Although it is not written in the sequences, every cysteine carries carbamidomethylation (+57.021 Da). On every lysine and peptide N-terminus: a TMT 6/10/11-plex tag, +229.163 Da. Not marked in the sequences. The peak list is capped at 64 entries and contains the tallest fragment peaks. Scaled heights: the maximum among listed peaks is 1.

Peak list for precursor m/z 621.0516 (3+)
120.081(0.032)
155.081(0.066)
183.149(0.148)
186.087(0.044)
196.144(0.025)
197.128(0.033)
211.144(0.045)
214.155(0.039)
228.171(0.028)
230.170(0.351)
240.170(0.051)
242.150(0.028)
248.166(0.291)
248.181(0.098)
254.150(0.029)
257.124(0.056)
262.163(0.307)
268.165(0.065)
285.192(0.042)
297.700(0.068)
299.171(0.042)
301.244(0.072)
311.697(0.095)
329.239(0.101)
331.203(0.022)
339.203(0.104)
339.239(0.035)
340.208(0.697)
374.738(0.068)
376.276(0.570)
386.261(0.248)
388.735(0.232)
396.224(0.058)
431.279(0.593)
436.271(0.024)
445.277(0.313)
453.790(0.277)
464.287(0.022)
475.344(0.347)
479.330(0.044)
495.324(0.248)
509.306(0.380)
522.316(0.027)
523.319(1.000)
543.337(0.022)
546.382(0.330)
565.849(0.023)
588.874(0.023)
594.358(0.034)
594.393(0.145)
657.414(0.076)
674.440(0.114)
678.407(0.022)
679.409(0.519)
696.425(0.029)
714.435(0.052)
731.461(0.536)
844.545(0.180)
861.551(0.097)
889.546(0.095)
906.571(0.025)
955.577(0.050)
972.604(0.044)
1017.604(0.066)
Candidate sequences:
1) VGHVGPLQIGQAVK, 99%
Modifications: only the fixed ones; Chemical formula: C79[13C]8H147N21[15N]2O21; Bond coverage: 13 of 13; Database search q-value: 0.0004
Peak assignments:
120.081(0.032) = none
155.081(0.066) = internal GP
183.149(0.148) = internal PL-CO
186.087(0.044) = internal GQ
196.144(0.025) = none
197.128(0.033) = none
211.144(0.045) = internal PL
214.155(0.039) = internal LQ-CO
228.171(0.028) = none
230.170(0.351) = tag ion
240.170(0.051) = none
242.150(0.028) = internal LQ
248.166(0.291) = none
248.181(0.098) = none
254.150(0.029) = internal VGP
257.124(0.056) = internal GQA
262.163(0.307) = b3^2
268.165(0.065) = internal GPL
285.192(0.042) = none
297.700(0.068) = none
299.171(0.042) = internal QIG
301.244(0.072) = a1
311.697(0.095) = b4^2
329.239(0.101) = b1
331.203(0.022) = b5-H2O^2
339.203(0.104) = internal PLQ
339.239(0.035) = none
340.208(0.697) = b5^2
374.738(0.068) = none
376.276(0.570) = y1
386.261(0.248) = b2
388.735(0.232) = b6^2
396.224(0.058) = internal GPLQ
431.279(0.593) = none
436.271(0.024) = b7-H2O^2
445.277(0.313) = b7^2
453.790(0.277) = none
464.287(0.022) = none
475.344(0.347) = y2
479.330(0.044) = none
495.324(0.248) = a3
509.306(0.380) = b8^2
522.316(0.027) = none
523.319(1.000) = b3
543.337(0.022) = none
546.382(0.330) = y3
565.849(0.023) = b9^2
588.874(0.023) = none
594.358(0.034) = b10^2
594.393(0.145) = none
657.414(0.076) = y4-NH3
674.440(0.114) = y4
678.407(0.022) = none
679.409(0.519) = b5
696.425(0.029) = none
714.435(0.052) = y5-NH3
731.461(0.536) = y5
844.545(0.180) = y6
861.551(0.097) = a7
889.546(0.095) = b7
906.571(0.025) = none
955.577(0.050) = y7-NH3
972.604(0.044) = y7
1017.604(0.066) = b8

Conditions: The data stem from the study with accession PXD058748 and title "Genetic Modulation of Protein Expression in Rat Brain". Taxon: Rattus norvegicus. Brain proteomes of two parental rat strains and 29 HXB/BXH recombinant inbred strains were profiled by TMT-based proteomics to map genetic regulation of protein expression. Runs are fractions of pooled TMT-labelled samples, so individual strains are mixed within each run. Conditions of this sample: material: whole brain. Proteins were proteolysed with trypsin. The instrument was Orbitrap Fusion, and the fragmentation method was HCD.